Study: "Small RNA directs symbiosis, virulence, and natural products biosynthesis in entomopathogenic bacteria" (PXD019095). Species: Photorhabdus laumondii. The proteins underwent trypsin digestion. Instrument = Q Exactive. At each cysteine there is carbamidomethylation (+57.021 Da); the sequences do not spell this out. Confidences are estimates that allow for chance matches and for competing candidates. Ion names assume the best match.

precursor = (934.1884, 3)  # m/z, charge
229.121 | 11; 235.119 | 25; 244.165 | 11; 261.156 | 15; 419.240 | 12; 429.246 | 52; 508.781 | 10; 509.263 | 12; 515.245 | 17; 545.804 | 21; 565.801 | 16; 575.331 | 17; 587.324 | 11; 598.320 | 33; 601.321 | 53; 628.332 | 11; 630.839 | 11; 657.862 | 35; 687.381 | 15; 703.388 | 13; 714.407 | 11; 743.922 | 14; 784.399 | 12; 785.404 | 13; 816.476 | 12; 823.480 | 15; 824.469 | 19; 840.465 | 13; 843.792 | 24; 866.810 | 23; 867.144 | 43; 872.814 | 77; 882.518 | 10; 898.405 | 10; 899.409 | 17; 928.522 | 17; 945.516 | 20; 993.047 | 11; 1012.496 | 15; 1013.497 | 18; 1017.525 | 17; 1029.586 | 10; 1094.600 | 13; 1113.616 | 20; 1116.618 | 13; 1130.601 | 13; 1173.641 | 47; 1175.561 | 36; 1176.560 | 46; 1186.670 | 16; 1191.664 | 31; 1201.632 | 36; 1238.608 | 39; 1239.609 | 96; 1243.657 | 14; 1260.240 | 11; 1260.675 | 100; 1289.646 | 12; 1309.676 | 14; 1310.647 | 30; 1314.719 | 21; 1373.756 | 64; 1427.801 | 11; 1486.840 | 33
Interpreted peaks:
y2+ +NK	261.156
y4+ +PA	429.246
y8+	882.518
y9+ +F	1029.586
y10+ +S	1116.618
y11+ +G	1173.641
y11++	587.324
y12+ +S	1260.675
y12++	630.839
y13+ +L	1373.756
y13++	687.381
y14+ +I	1486.840
y14++	743.922
y18++	928.522
y19++ +E	993.047
y21++ +QL	1113.616
y23++ +GV	1191.664
y24+++ +H	840.465
y25+++ +P	872.814
b4+	419.240
b6+ +GV	575.331
b7+ +Q	703.388
b8+ +L	816.476
b9+ +E	945.516
b10++ +A	508.781
b12+ +GQ	1201.632
b12++	601.321
b13+ +I	1314.719
b13++	657.862
b14+ +I	1427.801
b14++	714.407
b23++	1186.670
int. PH	235.119
Hits:
  LAPHGVQLEAGQIILSGSFTRPVPANK, almost certain
Modified residues: none | Precursor error: +1.4 ppm | Share of listed intensity explained: 56% | Cleavages seen: 18 of 26 | From protein: 2-oxo-hepta-3-ene-1,7-dioic acid hydratase (hpaH, A0A6L9JJT5) | Order taken from the database: L1-A2, G5-V6, G11-Q12, T20-V23, P24-A25, N26-K27
Likely co-fragmented peptide: IDISQAPDIEWPEQPK/2 at m/z 933.47, with b2+ 229.121, y2+ 244.165, y5+ 598.320, b6+ 628.332, y6+ 784.399, y10+ 1238.608